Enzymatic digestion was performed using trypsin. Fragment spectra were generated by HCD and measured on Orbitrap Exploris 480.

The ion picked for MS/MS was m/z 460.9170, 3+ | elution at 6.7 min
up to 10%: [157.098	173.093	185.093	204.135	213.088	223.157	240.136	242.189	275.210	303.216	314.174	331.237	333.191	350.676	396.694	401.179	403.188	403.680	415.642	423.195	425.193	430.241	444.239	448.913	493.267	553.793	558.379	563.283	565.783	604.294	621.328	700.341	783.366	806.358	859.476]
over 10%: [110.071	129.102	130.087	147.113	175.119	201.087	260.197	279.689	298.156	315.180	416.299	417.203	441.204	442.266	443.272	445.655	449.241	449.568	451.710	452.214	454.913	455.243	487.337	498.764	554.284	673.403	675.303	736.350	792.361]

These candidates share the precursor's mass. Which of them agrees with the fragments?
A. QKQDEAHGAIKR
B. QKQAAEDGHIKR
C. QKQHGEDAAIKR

Result: C, QKQHGEDAAIKR. In terms of matched b and y ions, the counts are 5 for A, 4 for B and 10 for C.

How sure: very strong, 99%
What each peak is: y1 +R (175.12), y2 +K (303.22), y3 +I (416.30), y4 +A (487.34), y5 +A (558.38), y5 2+ (279.69), y6 +D (673.40), y8 +GE (859.48), y8 2+ (430.24), y9 2+ +H (498.76), y10-H2O 2+ (553.79), y10-NH3 2+ (554.28), b2-NH3 (240.14), b7-NH3 (806.36), b7-H2O 2+ (403.19), b7-NH3 2+ (403.68), precursor-H2O 3+ (454.91), precursor-NH3 3+ (455.24), imm. H (110.07)